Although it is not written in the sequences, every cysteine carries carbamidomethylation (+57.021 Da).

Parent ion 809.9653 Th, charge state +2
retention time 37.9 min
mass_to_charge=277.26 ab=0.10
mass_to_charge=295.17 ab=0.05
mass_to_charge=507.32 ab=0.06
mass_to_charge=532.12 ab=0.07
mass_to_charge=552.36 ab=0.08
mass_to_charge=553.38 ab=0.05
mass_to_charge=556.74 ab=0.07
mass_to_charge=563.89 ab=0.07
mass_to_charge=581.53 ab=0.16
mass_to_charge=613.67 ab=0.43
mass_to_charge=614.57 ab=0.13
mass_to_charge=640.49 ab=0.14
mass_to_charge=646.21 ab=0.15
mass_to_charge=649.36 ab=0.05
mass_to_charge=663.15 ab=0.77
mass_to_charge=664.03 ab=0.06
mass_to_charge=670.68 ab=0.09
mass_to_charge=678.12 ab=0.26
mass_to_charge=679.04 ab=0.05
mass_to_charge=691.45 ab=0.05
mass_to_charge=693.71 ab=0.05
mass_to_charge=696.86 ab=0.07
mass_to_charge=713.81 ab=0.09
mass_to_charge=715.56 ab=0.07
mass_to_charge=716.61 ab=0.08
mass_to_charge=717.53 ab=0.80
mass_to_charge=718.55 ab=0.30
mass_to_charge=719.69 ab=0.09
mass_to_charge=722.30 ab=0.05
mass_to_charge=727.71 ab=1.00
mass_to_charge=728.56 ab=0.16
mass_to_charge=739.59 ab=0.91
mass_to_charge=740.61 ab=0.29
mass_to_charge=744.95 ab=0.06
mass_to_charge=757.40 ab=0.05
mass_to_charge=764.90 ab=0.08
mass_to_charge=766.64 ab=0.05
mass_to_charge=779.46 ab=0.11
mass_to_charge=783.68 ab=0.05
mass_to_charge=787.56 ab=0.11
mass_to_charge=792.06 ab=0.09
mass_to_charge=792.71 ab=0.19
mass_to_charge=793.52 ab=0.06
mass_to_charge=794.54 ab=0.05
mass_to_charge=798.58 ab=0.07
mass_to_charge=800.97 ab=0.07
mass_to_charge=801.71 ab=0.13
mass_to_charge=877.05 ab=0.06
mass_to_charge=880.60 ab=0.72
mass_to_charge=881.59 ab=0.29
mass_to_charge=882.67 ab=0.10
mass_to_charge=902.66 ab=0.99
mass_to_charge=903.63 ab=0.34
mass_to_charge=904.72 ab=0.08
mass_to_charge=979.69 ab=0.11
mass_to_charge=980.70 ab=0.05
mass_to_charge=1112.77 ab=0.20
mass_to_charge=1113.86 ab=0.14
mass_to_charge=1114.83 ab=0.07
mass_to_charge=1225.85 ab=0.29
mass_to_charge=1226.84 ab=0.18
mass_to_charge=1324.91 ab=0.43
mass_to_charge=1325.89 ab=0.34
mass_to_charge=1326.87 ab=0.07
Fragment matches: 295.17 = y2 +EF, 507.32 = y4 +LV, 717.53 = y6 +PI, 880.60 = y7 +Y, 979.69 = y8 +V, 640.49 = b6, 739.59 = b7 +V, 902.66 = b8 +Y, 1112.77 = b10 +PI, 1225.85 = b11 +L, 613.67 = b11 2+, 1324.91 = b12 +V, 663.15 = b12 2+, 727.71 = b13 2+ +E, 277.26 = y2-H2O, 800.97 = prec-H2O 2+, 718.55 = y6 M+1, 740.61 = b7 M+1, 881.59 = y7 M+1, 903.63 = b8 M+1, 980.70 = y8 M+1, 1113.86 = b10 M+1, 1226.84 = b11 M+1, 1325.89 = b12 M+1
Ranking:
1) VVRDAVVYPILVEF: near certain
Mods: none
Elemental formula: C78H123N17O20
Calculated mass: 1617.9130 Da
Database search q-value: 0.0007
Protein: Hypoxia up-regulated protein 1 (HYOU1, Q9Y4L1)
Residues: 436-449
Organism: Homo sapiens
Observed mass: 1617.916 Da

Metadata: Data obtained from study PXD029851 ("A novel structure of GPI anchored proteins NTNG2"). Organism: Homo sapiens. Sample conditions: strain: Expi293F; material: purified protein from PI-PLC-released cell supernatant; genotype: transient expression of HA-NTNG2; extract: HA affinity purification, in-gel chymotrypsin digest. Proteolytic enzyme: chymotrypsin. Instrument for these spectra: LTQ Orbitrap Velos. Fragment tolerance: 0.5 m/z.